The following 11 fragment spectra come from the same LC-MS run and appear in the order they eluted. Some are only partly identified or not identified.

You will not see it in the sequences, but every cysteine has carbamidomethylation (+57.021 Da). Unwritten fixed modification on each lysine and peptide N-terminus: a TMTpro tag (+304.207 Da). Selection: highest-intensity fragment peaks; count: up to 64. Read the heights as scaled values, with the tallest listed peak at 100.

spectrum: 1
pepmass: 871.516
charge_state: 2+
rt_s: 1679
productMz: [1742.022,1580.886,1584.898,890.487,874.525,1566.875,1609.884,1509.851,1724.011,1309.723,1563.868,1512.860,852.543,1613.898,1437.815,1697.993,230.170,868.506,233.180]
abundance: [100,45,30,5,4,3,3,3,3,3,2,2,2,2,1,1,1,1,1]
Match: KDASATSK with a sodium ion in place of a proton (+21.982 Da) (unlocalised)
P(correct): 0.35
Alternatives: none of these - 0.65
Peak identities:
1742.022,precursor
874.525,b(2)
868.506,y(6)

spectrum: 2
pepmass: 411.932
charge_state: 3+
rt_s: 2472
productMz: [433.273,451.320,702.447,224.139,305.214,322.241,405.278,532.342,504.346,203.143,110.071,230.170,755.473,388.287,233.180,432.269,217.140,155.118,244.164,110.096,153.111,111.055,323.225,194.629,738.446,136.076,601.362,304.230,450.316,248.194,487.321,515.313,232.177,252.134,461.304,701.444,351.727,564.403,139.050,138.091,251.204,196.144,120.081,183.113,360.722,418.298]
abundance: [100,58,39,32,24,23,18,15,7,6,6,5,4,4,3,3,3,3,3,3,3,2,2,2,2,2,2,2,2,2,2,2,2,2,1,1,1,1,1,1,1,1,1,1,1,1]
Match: GAVT[Dehydrated]PAK
P(correct): 0.40
Alternatives: none of these - 0.60
Peak identities:
433.273,b(2)
451.320,y(1)
702.447,y(4)
305.214,whole tag
405.278,a(2)
532.342,b(3)
504.346,a(3)
155.118,int. VT[Dehydrated]-CO
252.134,int. T[Dehydrated]PA
351.727,y(4)++
183.113,int. VT[Dehydrated]

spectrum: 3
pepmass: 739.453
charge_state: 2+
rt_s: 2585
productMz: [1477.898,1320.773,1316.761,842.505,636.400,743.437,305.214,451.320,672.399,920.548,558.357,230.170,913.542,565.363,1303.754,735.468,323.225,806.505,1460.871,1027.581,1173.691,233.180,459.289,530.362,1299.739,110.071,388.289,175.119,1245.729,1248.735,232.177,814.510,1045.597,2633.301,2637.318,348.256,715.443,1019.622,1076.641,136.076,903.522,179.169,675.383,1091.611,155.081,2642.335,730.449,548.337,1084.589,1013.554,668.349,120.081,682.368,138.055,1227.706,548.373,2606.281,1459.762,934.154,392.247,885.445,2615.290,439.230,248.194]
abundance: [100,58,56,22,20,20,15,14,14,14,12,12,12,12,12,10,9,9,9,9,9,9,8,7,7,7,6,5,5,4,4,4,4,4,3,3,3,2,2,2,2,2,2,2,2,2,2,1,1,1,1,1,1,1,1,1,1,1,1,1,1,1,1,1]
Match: PGVNAVANK
P(correct): 0.99
Mods: only the fixed ones | Elemental formula: C53[13C]14H114N14[15N]4O18 | Bond coverage: 8 of 8 | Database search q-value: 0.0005 | Organism: Rattus norvegicus
Peak identities:
1477.898,precursor
842.505,b(6)
636.400,y(3)
743.437,b(5)
305.214,whole tag
451.320,y(1)
672.399,b(4)
920.548,y(6)
558.357,b(3)
913.542,b(7)
565.363,y(2)
735.468,y(4)
806.505,y(5)
1027.581,b(8)
459.289,b(2)
530.362,a(3)
814.510,a(6)
715.443,a(5)
1019.622,y(7)
1076.641,y(8)
903.522,y(6)-NH3
730.449,precursor-H2O++
548.337,y(2)-NH3

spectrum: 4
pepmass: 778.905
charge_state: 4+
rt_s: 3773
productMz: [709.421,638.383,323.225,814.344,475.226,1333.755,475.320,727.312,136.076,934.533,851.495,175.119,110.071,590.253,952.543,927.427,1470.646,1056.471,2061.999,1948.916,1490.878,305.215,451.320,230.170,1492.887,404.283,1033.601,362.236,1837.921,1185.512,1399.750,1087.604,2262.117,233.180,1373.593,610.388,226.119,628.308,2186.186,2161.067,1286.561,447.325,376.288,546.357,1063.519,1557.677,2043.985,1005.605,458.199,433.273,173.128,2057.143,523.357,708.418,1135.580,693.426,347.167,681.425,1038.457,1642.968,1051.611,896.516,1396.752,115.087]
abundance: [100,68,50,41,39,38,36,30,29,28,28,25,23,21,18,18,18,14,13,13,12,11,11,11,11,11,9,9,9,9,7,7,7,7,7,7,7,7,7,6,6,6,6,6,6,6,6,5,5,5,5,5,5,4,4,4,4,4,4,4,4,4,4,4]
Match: no reliable match

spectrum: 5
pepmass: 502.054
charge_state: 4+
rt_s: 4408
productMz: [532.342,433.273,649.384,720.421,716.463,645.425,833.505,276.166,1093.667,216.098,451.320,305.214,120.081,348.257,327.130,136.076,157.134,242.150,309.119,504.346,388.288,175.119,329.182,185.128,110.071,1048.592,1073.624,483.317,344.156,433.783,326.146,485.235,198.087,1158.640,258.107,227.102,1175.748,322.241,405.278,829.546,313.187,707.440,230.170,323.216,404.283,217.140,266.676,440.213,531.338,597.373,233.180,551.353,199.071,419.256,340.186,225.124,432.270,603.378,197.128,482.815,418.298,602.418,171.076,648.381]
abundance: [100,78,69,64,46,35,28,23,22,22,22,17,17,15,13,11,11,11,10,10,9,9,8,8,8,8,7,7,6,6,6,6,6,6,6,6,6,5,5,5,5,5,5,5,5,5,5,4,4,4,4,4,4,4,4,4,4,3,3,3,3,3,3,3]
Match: QVLALQSQLADT[Dehydrated]K
P(correct): 0.60
Alternatives: QVLALQSQLAD[Dehydrated]TK - 0.25
Localization is not certain.
Organism: Rattus norvegicus
Peak identities for the leading candidate:
532.342,b(2)
433.273,b(1)
649.384,y(3)
720.421,y(4)
716.463,b(4)
645.425,b(3)
833.505,y(5)
216.098,int. QS
451.320,y(1)
305.214,whole tag
157.134,int. LA-CO
242.150,int. LQ
504.346,a(2)
329.182,int. LQS
185.128,int. LA
1048.592,y(7)
344.156,int. QSQ
326.146,int. QSQ-H2O
198.087,int. QS-H2O
1158.640,y(8)-H2O
405.278,a(1)
829.546,b(5)
313.187,int. ALQ
199.071,int. DT[Dehydrated]
171.076,int. DT[Dehydrated]-CO

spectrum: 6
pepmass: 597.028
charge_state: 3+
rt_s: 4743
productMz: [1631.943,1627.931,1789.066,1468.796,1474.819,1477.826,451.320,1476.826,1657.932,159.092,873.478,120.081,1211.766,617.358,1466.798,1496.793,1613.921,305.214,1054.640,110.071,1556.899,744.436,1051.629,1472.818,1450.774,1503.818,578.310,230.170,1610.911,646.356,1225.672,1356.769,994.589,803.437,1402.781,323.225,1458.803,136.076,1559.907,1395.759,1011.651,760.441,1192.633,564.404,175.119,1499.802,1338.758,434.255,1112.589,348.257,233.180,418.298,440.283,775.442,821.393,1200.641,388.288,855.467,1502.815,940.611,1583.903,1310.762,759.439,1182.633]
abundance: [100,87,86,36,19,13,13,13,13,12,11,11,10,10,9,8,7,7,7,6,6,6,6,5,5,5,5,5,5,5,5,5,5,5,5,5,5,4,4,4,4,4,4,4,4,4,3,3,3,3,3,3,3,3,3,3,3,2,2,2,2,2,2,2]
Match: no reliable match

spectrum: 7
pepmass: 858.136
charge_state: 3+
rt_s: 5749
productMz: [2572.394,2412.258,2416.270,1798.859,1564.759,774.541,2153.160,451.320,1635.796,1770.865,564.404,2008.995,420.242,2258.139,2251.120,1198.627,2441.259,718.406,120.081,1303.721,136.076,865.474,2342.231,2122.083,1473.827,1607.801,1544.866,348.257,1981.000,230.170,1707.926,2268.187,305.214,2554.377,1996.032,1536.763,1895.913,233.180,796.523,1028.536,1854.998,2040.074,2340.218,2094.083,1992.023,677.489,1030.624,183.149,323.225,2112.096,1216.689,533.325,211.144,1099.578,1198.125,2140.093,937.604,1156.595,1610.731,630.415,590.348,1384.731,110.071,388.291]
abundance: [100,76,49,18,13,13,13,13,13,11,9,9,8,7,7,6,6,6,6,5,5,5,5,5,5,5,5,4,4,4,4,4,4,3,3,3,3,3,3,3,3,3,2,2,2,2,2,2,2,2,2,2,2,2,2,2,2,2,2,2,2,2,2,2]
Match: DLGQFYAGLSGEAYPIIK, carrying a sodium ion in place of a proton (+21.982 Da) at an undetermined site
P(correct): 0.90
Organism: Rattus norvegicus
Peak identities:
2572.394,precursor
1798.859,b(14)
1564.759,b(12)
774.541,y(4)
2153.160,y(17)
451.320,y(1)
1635.796,b(13)
1770.865,a(14)
564.404,y(2)
2008.995,b(16)
420.242,b(1)
718.406,b(4)
120.081,F immonium
1303.721,y(9)
136.076,Y immonium
865.474,b(5)
2122.083,b(17)
1473.827,y(11)
1607.801,a(13)
1544.866,y(12)
1981.000,a(16)
1707.926,y(13)
305.214,whole tag
1536.763,a(12)
1895.913,b(15)
1028.536,b(6)
1854.998,y(14)
2040.074,y(16)
2094.083,a(17)
677.489,y(3)
1216.689,y(8)
533.325,b(2)
1099.578,b(7)
937.604,y(5)
1156.595,b(8)
590.348,b(3)

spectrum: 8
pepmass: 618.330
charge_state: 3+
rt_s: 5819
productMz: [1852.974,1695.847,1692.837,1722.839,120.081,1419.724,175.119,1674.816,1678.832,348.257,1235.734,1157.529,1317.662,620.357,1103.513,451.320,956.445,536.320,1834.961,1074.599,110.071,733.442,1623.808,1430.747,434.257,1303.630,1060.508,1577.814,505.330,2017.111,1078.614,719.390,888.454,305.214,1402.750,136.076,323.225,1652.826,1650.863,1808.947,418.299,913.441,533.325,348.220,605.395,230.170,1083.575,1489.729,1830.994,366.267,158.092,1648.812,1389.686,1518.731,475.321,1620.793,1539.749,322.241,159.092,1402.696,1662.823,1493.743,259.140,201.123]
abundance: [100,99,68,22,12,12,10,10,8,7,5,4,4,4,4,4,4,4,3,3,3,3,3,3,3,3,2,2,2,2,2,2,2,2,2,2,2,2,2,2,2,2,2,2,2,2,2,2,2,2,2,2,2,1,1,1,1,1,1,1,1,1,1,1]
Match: EVSIFGAASELFTR + a sodium ion in place of a proton (+21.982 Da) (site open)
P(correct): 0.90
Organism: Rattus norvegicus
Peak identities:
1852.974,precursor
120.081,F immonium
1419.724,y(13)
175.119,y(1)
1317.662,b(10)
620.357,b(3)
1103.513,y(10)-NH3
956.445,y(9)-NH3
536.320,y(4)
733.442,b(4)
1430.747,b(11)
434.257,b(1)
1303.630,y(12)-NH3
1577.814,b(12)
505.330,a(2)
305.214,whole tag
1402.750,a(11)
533.325,b(2)
158.092,y(1)-NH3
1402.696,y(13)-NH3
259.140,y(2)-NH3

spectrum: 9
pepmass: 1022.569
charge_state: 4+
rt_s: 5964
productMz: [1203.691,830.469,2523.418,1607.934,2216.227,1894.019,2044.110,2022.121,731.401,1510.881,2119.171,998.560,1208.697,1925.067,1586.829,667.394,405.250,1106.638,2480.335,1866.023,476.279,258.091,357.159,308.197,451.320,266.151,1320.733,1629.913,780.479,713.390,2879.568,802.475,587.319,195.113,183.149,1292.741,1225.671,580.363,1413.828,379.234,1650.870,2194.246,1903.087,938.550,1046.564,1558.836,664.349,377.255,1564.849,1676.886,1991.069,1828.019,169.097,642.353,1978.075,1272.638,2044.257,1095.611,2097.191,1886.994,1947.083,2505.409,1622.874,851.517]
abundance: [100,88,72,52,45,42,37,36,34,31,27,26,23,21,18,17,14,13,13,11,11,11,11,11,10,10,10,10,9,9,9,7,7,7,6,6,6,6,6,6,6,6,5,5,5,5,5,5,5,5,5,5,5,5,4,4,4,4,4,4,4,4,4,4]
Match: no peptide assigned

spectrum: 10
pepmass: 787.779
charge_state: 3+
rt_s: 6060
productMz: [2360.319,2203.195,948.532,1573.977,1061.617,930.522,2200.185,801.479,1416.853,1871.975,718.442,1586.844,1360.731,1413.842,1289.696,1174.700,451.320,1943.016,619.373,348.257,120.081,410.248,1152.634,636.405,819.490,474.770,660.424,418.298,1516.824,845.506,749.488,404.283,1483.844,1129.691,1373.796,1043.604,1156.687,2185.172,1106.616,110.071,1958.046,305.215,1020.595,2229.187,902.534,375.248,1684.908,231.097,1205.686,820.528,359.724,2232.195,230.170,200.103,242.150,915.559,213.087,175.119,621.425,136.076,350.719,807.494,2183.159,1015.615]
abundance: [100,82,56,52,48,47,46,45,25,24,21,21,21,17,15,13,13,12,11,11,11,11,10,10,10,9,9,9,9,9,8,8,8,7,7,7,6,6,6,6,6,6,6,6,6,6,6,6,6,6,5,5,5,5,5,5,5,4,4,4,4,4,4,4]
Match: none found

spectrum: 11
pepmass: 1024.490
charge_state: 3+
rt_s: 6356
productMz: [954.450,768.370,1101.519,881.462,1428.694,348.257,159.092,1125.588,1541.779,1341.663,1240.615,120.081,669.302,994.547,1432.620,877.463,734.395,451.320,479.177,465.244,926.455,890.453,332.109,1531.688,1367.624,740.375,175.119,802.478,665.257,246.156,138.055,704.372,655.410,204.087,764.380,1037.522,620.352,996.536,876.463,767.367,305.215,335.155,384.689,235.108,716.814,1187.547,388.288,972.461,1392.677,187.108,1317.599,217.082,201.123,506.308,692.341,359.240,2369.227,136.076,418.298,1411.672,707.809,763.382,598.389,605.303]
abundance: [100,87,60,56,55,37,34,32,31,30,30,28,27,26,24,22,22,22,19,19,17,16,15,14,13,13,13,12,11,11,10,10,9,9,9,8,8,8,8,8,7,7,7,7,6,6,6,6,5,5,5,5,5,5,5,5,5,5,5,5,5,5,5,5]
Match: CGMVWFSEDLLSTDMIFNNFLAR isolated at M+1
P(correct): 0.90
Mods: only the fixed ones | Elemental formula: C132[13C]7H209N31[15N]2O39S3 | Bond coverage: 14 of 22 | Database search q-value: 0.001 | Organism: Rattus norvegicus
Peak identities:
881.462,y(7)
1428.694,y(12)
159.092,W immonium
1125.588,y(9)
1541.779,y(13)
1341.663,y(11)
1240.615,y(10)
120.081,F immonium
994.547,y(8)
734.395,y(6)
479.177,int. FSED
465.244,b(1)
332.109,int. SED
175.119,y(1)
246.156,y(2)
620.352,y(5)
305.215,whole tag
506.308,y(4)
359.240,y(3)
1411.672,y(12)-NH3

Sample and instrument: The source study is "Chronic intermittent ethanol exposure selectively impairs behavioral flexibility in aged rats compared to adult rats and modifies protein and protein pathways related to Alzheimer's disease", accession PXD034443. Source organism: Rattus norvegicus. Sample conditions: material: hippocampus; time: aged (70 weeks old at start); tmt mix: ethanol gavage and water gavage rats; fraction: 10. Digestion protease: trypsin. MS used: Q Exactive HF.